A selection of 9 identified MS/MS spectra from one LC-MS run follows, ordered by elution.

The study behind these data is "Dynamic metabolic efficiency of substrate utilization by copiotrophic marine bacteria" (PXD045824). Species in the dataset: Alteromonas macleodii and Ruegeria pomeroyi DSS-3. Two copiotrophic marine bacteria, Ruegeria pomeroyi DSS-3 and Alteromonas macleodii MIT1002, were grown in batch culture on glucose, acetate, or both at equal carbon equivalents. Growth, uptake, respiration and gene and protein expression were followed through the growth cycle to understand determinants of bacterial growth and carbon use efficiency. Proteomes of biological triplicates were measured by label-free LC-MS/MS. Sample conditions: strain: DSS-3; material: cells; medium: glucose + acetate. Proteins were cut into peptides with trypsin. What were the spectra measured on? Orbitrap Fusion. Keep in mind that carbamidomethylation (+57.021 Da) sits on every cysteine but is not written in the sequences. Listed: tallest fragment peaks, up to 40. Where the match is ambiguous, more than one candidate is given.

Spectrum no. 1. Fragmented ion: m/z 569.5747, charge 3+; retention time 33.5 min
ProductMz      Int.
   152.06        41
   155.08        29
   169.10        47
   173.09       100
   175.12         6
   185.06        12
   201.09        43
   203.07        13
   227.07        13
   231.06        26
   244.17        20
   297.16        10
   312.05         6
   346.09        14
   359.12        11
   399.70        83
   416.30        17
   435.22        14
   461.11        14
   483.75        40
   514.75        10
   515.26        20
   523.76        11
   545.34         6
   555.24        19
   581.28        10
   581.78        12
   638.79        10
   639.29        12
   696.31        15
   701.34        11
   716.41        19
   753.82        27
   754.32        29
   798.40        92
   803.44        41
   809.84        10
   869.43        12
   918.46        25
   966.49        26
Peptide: AEDDDDQDSGNELRK (0.99)
PTMs: none | Elemental formula: C65H103N21O33 | Species: Ruegeria pomeroyi
Ion assignments:
y3+	416.30
y4+	545.34
y6+	716.41
y7+	803.44
y8+	918.46
y9++	523.76
y10++	581.28
y11++	638.79
y12++	696.31
y13++	753.82
b2+	201.09
y9-NH3++	515.26
a2+	173.09
int(DDD)	346.09
int(DDQ)	359.12
int(DDDD)	461.11
y10++ iso1	581.78
y11++ iso1	639.29
y13++ iso1	754.32

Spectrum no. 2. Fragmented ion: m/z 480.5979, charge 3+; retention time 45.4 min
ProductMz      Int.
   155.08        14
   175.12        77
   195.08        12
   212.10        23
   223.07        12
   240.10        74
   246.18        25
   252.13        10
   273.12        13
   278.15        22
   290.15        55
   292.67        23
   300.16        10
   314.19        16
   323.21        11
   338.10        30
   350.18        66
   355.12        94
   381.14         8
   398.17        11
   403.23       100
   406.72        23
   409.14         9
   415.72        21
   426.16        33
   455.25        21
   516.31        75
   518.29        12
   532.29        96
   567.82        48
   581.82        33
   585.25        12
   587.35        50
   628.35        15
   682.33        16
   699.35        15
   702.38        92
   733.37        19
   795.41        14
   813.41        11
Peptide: VRRGDDLPPGVMK (0.99)
PTMs: none | Elemental formula: C61H106N20O18S | Species: Ruegeria pomeroyi
Ion assignments:
y2+	278.15
y6+	628.35
b5++	292.67
b6+	699.35
b6++	350.18
b7++	406.72
b8++	455.25
b10++	532.29
b11++	581.82
b6-NH3+	682.33
b7-NH3+	795.41
int(PPG)	252.13

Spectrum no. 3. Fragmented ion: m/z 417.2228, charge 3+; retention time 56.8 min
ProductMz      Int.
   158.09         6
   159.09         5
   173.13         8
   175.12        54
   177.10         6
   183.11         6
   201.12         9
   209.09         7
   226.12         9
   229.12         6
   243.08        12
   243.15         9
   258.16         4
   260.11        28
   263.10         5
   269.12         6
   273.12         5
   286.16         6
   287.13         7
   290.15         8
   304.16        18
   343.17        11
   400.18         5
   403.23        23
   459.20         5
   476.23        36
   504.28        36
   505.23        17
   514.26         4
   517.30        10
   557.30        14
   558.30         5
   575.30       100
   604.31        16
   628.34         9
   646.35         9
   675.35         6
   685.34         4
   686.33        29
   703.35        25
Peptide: NKFDVAATVER (0.99)
PTMs: none | Elemental formula: C54H88N16O18 | Species: Ruegeria pomeroyi
Ion assignments:
y1+	175.12
y2+	304.16
y3+	403.23
y4+	504.28
y6+	646.35
b2+	243.15
b5+	604.31
b6+	675.35
y1-NH3+	158.09
y2-NH3+	287.13
y5-H2O+	557.30
y6-H2O+	628.34
b2-NH3+	226.12
int(TV-CO)	173.13
int(TV-H2O)	183.11
int(TV)	201.12
int(VE)	229.12
int(FD)	263.10

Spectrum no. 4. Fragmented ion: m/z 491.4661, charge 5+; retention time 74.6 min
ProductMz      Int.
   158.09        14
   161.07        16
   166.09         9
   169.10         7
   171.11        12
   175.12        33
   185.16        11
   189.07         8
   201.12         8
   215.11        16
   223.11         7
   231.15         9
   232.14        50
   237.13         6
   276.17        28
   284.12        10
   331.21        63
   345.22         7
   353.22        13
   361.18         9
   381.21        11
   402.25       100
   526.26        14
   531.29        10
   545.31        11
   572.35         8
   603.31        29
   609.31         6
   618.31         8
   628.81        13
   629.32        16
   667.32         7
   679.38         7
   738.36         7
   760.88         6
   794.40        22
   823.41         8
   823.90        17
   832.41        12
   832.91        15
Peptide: FKPADGGKPQFVHTLNGSGLAVGR (0.90)
PTMs: none | Elemental formula: C110H173N33O31 | Species: Ruegeria pomeroyi
Ion assignments:
y1+	175.12
y2+	232.14
y3+	331.21
y4+	402.25
y6+	572.35
b2+	276.17
y1-NH3+	158.09
y2-NH3+	215.11
a3+	345.22
int(PA)	169.10
int(GL)	171.11
int(VH)	237.13
int(PAD)	284.12
int(PADGGK)	526.26

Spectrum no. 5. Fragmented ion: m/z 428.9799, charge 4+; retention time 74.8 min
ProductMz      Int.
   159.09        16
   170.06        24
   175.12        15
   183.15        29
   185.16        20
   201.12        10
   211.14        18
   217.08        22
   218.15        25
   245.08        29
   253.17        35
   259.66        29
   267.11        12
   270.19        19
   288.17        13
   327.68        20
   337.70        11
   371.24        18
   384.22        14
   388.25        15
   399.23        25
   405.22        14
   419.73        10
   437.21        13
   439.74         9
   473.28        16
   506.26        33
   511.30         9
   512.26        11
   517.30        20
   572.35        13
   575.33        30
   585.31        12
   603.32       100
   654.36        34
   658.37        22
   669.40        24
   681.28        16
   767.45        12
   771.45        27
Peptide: LREFGVDELHEGIAK (0.99)
PTMs: none | Elemental formula: C76H121N21O24 | Species: Ruegeria pomeroyi
Ion assignments:
y2+	218.15
y4+	388.25
y5+	517.30
y6+	654.36
y6++	327.68
y7+	767.45
y7++	384.22
y9++	506.26
b2+	270.19
b3+	399.23
b5+	603.32
y2-NH3+	201.12
y8-H2O++	439.74
b2-NH3+	253.17
b5-H2O+	585.31
a3+	371.24
a5+	575.33
int(DE-CO)	217.08
int(DE)	245.08
int(HE)	267.11
int(LHEG)	437.21

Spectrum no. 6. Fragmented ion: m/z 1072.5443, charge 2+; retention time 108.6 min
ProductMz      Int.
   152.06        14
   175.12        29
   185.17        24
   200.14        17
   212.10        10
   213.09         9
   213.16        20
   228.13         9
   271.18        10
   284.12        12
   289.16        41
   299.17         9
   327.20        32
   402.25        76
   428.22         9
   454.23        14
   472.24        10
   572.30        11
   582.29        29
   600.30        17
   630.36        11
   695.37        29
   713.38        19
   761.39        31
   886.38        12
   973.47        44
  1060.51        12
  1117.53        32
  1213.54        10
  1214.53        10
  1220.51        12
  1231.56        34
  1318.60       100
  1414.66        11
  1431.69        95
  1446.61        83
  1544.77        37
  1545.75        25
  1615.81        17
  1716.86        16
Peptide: GAGLETAILSNGSPDMLDGAVR (0.90)
PTMs: none | Elemental formula: C89H150N26O33S | Species: Ruegeria pomeroyi
Ion assignments:
y1+	175.12
y4+	402.25
y6+	630.36
y7+	761.39
y9+	973.47
y10+	1060.51
y11+	1117.53
y12+	1231.56
y13+	1318.60
y14+	1431.69
y15+	1544.77
y16+	1615.81
y17+	1716.86
b4+	299.17
b5+	428.22
b7+	600.30
b8+	713.38
y12-NH3+	1214.53
y14-NH3+	1414.66
b7-H2O+	582.29
b8-H2O+	695.37
a4+	271.18
a7+	572.30
int(PD)	213.09
int(GAV)	228.13

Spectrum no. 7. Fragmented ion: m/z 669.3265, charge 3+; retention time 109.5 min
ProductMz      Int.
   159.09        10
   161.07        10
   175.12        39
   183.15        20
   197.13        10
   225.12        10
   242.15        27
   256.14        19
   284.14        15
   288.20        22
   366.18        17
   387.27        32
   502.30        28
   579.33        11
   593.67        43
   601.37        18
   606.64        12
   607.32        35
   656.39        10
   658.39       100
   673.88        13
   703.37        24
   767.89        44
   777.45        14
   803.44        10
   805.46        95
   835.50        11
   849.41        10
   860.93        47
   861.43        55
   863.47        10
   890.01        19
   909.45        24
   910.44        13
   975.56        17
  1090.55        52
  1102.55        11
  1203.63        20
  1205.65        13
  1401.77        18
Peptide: GMPWEFRPVQTEMELR (0.90)
PTMs: none | Elemental formula: C89H136N24O25S2 | Species: Ruegeria pomeroyi
Ion assignments:
y1+	175.12
y2+	288.20
y9+	1102.55
y11++	703.37
y12++	767.89
y13++	860.93
y14++	909.45
y14+++	606.64
a2+	161.07
immonium W	159.09
y13++ iso1	861.43
Probably mixed in: LQVEHPVTEGIFGVDLVR (3+, m/z 670.03): b2+ 242.15, y3+ 387.27, y4+ 502.30, y5+ 601.37, b5+ 607.32, y6+ 658.39, b7+ 803.44, y7+ 805.46, y9+ 975.56, b10+ 1090.55, b11+ 1203.63, y11+ 1205.65, y13+ 1401.77

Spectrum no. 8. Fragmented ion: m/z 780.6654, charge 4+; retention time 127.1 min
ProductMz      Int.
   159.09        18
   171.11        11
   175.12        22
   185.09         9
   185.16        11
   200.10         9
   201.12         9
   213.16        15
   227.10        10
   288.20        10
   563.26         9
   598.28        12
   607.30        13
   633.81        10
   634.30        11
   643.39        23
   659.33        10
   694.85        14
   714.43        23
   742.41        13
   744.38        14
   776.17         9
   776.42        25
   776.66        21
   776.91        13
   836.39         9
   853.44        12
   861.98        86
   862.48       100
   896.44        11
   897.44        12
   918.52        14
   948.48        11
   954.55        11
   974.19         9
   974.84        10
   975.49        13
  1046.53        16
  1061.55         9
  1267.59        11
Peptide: QAEALRNETEAALPALREEEAIAGAVLQR (0.90)
PTMs: none | Elemental formula: C132H223N41O46 | Species: Ruegeria pomeroyi
Ion assignments:
y1+	175.12
y6+	643.39
y7+	714.43
y16++	861.98
y17++	918.52
y27+++	974.19
b2+	200.10
b11++	607.30
b10-NH3++	563.26
b11-H2O++	598.28
b12-NH3+	1267.59
b12-H2O++	633.81
b12-NH3++	634.30
precursor-H2O++++	776.17
precursor-NH3++++	776.42
int(AV)	171.11
int(VL-CO)	185.16
int(VL)	213.16
precursor-NH3++++ iso1	776.66
precursor-NH3++++ iso2	776.91
y16++ iso1	862.48

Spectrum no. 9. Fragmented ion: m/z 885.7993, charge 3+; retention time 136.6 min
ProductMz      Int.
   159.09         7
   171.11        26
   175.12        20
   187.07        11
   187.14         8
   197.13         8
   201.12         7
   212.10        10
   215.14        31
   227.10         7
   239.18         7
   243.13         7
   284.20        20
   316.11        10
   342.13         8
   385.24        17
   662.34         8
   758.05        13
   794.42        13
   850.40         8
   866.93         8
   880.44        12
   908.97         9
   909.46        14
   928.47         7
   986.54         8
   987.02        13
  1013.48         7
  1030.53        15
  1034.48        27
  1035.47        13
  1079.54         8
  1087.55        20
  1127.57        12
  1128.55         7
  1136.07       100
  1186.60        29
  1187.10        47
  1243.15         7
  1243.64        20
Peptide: GIITPNSGVTELREAEEALQMLQR (0.90)
PTMs: none | Elemental formula: C112H191N33O39S | Species: Ruegeria pomeroyi
Ion assignments:
y1+	175.12
y15++	908.97
y17++	987.02
y18++	1030.53
y19++	1087.55
y20++	1136.07
y21++	1186.60
y22++	1243.15
b2+	171.11
b3+	284.20
b4+	385.24
int(IT-CO)	187.14
int(IT-H2O)	197.13
int(VT)	201.12
int(PN)	212.10
int(IT)	215.14
int(EL)	243.13
y21++ iso1	1187.10
y22++ iso1	1243.64